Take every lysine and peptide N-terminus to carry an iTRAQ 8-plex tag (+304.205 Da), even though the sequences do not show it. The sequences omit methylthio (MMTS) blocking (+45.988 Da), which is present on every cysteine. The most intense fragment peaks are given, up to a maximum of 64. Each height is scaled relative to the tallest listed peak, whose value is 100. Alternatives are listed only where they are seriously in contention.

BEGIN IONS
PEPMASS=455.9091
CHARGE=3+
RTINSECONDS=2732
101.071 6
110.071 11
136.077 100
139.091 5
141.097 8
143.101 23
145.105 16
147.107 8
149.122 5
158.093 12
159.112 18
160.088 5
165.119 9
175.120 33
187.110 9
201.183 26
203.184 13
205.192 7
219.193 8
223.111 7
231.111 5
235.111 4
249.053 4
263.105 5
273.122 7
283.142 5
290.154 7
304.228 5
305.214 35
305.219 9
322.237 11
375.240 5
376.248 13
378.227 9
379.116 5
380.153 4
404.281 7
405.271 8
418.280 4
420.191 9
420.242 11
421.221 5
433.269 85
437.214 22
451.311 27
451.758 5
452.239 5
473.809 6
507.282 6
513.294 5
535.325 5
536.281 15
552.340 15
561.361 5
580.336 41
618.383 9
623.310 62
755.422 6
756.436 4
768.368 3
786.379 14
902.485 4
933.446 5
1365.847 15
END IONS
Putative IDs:
1. QFYSVFDR: secure, 99%
Modified residues: only the fixed ones
Calculated mass: 1364.7032 Da
Bond coverage: 6 of 7
Measured neutral mass: 1364.705 Da
Fragment annotation: immonium Q 101.07; immonium Y 136.08; y1-NH3 158.09; y1 175.12; y2-NH3 273.12; tag ion 305.21; a1 405.27; y3-NH3 420.19; b1 433.27; y3 437.21; y4 536.28; a2 552.34; b2 580.34; y5 623.31; y6-H2O 768.37; y6 786.38; y7 933.45

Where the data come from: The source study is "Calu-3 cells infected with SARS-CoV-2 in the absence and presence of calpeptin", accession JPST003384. The sample derives from Homo sapiens. Experimental condition: strain: Calu-3; material: cells. Protein cleavage by trypsin. The spectra were recorded on TripleTOF 5600.